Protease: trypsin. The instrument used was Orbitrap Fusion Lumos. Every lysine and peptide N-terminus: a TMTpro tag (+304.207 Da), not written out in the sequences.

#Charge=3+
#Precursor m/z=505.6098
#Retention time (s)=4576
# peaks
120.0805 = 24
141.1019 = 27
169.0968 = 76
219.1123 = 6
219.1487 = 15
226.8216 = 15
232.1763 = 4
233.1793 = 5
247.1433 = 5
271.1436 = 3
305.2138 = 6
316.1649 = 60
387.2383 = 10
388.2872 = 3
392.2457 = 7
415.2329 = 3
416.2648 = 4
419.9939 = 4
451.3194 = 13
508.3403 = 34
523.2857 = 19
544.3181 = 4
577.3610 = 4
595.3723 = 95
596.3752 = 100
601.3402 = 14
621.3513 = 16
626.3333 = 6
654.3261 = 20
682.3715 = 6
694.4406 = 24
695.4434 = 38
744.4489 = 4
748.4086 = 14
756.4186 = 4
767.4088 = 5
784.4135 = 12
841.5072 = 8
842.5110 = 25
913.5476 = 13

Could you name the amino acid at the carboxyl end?
Arginine (R).

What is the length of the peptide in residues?
Residues: 11.

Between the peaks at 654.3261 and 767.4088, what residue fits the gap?
Observed difference: 113.0827. Matching residue: leucine or isoleucine (L/I). Residue mass: 113.0841.

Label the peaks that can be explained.
mz,ion
416.2648,y4
544.3181,y5 +Q
601.3402,y6 +G
748.4086,y7 +F
392.2457,b1 +S
523.2857,b2 +M
654.3261,b3 +M
767.4088,b4 +I
626.3333,a3
120.0805,immonium F
305.2138,whole tag

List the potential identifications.
SMMIFGQGAIR
P(correct): 99%
Not ruled out: n/a

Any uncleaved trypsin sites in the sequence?
No.